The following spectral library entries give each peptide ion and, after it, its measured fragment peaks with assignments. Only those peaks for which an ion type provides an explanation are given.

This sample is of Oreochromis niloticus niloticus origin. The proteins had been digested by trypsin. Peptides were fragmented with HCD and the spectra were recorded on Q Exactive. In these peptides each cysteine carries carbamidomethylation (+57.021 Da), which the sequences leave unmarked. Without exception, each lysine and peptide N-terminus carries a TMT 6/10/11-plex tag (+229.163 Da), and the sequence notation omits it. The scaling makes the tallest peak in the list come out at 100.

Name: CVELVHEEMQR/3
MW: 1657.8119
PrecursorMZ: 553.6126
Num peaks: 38
101.071 6 imm. Q
102.056 10 imm. E
104.053 3 imm. M
110.072 100 imm. H
112.087 4 imm. R-NH3
158.093 4 y1-NH3
175.119 22 y1
230.171 18 whole tag
237.135 3 int VH
239.114 4 int HE-CO
249.099 2 int HE-H2O
259.093 2 int EE
260.107 2 int MQ
267.109 7 int HE
286.151 4 y2-NH3
303.178 2 y2
362.206 3 a1
378.142 2 int HEE-H2O
390.202 11 b1
396.152 2 int HEE
415.186 21 y6 2+
434.219 9 y3
461.277 3 a2
484.266 3 b6 2+
489.270 13 b2
548.787 2 b7 2+
563.262 16 y4
590.318 5 a3
613.309 3 b8 2+
618.314 48 b3
674.294 4 y5-H2O
692.305 34 y5
703.403 5 a4
731.398 35 b4
802.472 3 a5
829.365 24 y6
830.466 17 b5
928.432 4 y7
Confidence: 0.99

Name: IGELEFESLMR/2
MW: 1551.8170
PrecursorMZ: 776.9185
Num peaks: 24
102.055 10 imm. E
104.053 13 imm. M
112.087 5 imm. R-NH3
120.081 43 imm. F
158.092 8 y1-NH3
175.119 40 y1
230.170 100 whole tag
289.133 9 y2-NH3
306.159 3 y2
315.259 17 a1
343.254 18 b1
400.276 6 b2
501.323 5 a3
506.276 14 y4
529.318 12 b3
642.403 9 b4
771.445 19 b5
782.383 9 y6
918.512 8 b6
1024.513 6 y8
1047.555 9 b7
1116.575 4 b8-H2O
1134.587 6 b8
1210.576 13 y10
Confidence: 0.99

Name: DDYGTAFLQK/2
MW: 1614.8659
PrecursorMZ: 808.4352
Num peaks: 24
101.071 4 imm. Q
120.081 7 imm. F
136.076 5 imm. Y
230.170 100 whole tag
345.197 18 b1
376.275 45 y1
460.224 38 b2
487.306 3 y2-NH3
504.333 14 y2
595.292 7 a3
617.419 10 y3
623.285 7 b3
680.308 7 b4
753.358 4 a5
764.489 7 y4
781.355 7 b5
799.429 6 p-H2O 2+
835.518 4 y5
852.393 13 b6
993.593 6 y7
999.461 13 b7
1112.541 6 b8
1156.658 6 y8
1240.597 4 b9
Confidence: 0.99

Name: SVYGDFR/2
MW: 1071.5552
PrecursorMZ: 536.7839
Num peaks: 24
112.087 5 imm. R-NH3
120.081 31 imm. F
136.076 8 imm. Y
157.108 1 y1-H2O
158.092 12 y1-NH3
175.119 27 y1
230.170 23 whole tag
263.139 3 int VY
289.207 5 a1
304.176 1 y2-H2O
305.161 11 y2-NH3
317.202 15 b1
322.187 100 y2
336.119 3 int YGD
388.275 7 a2
398.259 1 b2-H2O
416.270 13 b2
477.209 1 y4-NH3
551.339 2 a3
579.334 5 b3
636.355 4 b4
657.299 2 y5
751.382 38 b5
756.371 2 y6
Confidence: 0.99